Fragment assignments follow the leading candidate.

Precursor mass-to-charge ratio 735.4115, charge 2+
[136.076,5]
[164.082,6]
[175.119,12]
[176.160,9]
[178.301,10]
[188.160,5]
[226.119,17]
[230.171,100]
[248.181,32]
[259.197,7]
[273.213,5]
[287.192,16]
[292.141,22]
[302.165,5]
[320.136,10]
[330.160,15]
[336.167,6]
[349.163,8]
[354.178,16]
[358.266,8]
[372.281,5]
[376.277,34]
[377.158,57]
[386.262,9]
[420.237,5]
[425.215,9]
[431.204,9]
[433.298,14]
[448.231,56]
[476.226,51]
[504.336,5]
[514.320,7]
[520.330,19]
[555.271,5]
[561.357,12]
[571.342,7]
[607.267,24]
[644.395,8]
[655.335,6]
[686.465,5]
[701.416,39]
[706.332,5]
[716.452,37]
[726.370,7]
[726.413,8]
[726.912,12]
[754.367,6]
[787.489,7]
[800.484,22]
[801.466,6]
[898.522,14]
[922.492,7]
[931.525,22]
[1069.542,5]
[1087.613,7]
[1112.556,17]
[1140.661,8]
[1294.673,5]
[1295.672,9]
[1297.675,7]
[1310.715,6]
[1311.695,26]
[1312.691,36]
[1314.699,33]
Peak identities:
- y(1) +K[TMT6plex], 376.277
- y(2) +G, 433.298
- y(3) +S, 520.330
- y(5) +PV, 716.452
- y(6) +A, 787.489
- y(9) +PQQ, 1140.661
- b(2) +[Acetyl]-MR, 330.160
- b(4) +PQ, 555.271
- b(6) +QA, 754.367
- y(1)-H2O, 358.266
- y(7)-NH3, 898.522
- a(2), 302.165
- a(6), 726.370
- whole tag, 230.171
Ranking:
1. [Acetyl]-MRPQQAPVSGK[TMT6plex] (prob. 99%)
PTMs: acetylation on the N-terminus and a TMT 6/10/11-plex tag on K11; From protein: Golgin subfamily A member 7 (Golga7, Q91W53); Protein positions: 1-11

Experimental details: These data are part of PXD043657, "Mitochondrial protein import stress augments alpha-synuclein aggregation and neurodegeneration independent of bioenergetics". Sample organism: Mus musculus. The sample: material: spinal cord, Triton X-100 insoluble fraction; extract: 0.5% Triton X-100 insoluble fraction. enzyme=trypsin. Data acquired on Orbitrap Fusion Lumos.